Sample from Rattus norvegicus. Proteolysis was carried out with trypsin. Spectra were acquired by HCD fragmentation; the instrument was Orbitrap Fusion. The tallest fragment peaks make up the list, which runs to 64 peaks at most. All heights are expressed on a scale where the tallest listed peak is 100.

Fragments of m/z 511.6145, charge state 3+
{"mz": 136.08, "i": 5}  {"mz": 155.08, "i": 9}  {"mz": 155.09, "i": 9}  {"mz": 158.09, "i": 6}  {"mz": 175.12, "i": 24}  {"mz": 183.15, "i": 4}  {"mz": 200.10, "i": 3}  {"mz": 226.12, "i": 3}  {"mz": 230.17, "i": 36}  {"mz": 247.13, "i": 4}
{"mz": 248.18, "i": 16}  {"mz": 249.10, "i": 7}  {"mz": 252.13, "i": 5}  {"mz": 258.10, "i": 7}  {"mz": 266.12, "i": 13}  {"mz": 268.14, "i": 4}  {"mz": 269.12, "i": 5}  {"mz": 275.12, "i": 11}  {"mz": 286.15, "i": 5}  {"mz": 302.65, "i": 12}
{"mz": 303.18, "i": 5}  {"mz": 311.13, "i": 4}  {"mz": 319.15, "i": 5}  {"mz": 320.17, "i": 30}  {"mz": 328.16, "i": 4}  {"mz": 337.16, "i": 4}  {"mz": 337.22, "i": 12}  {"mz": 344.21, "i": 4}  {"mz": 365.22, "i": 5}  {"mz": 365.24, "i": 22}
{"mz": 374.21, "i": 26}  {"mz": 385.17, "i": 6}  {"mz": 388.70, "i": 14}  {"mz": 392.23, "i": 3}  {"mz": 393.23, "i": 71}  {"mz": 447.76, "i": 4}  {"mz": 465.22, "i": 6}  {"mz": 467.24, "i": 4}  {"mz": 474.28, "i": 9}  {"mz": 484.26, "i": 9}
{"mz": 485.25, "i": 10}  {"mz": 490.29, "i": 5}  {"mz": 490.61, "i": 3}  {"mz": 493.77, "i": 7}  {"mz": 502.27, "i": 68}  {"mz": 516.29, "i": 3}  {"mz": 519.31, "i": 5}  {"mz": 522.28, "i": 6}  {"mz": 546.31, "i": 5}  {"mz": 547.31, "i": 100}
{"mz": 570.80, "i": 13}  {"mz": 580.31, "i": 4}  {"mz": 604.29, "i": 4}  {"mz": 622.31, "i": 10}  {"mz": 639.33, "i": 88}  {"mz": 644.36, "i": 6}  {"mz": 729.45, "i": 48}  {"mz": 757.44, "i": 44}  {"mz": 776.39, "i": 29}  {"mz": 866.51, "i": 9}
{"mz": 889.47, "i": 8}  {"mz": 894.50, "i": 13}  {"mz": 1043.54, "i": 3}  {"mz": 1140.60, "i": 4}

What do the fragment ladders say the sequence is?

The neutral mass is 1531.822 Da for the 3+ precursor at m/z 511.6145.

y series read C-terminus first; origin at water plus a proton (19.018):
y1 175.12: +156.10 = R
y2 303.18: +128.06 = Q
y3 374.21: +71.03 = A
y4 502.27: +128.06 = Q
y5 639.33: +137.06 = H
y6 776.39: +137.06 = H
y7 889.47: +113.08 = L/I
y9 1043.54: +154.07 = a gap that could be G + P
y10 1140.60: +97.06 = P
MH+ - last y ion: 392.23 = Y with the terminal +229.16

Reading the b ions from the N-terminus, with a proton (1.007) as the start:
b1 393.23: +392.22 = Y with the terminal +229.16
b2 490.29: +97.06 = P
b3 547.31: +57.02 = G
b4 644.36: +97.05 = P
b5 757.44: +113.08 = L/I
b6 894.50: +137.06 = H

Match = [TMT6plex]-YPGPLHHQAQR, mass (calc.) = 1531.821 Da. The steps do not tell L from I, so the letters chosen there are not shown by the ladders.

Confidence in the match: 0.99
Ions assigned:
imm. Y 136.08
internal PG 155.08
y1-NH3 158.09
y1 175.12
internal QA 200.10
intact tag 230.17
internal HH-CO 247.13
internal PGP 252.13
internal HQ 266.12
internal HH 275.12
y2-NH3 286.15
y2 303.18
y5 2+ 320.17
internal QAQ 328.16
internal HQA 337.16
internal PGPL 365.22
a1 365.24
y3 374.21
y6 2+ 388.70
b1 393.23
b6 2+ 447.76
internal HQAQ 465.22
y4-H2O 484.26
y4-NH3 485.25
b2 490.29
y8 2+ 493.77
y4 502.27
b7 2+ 516.29
a3 519.31
y9 2+ 522.28
b3 547.31
y10 2+ 570.80
b8 2+ 580.31
y5-NH3 622.31
y5 639.33
b4 644.36
a5 729.45
b5 757.44
y6 776.39
a6 866.51
y7 889.47
b6 894.50
y9 1043.54
y10 1140.60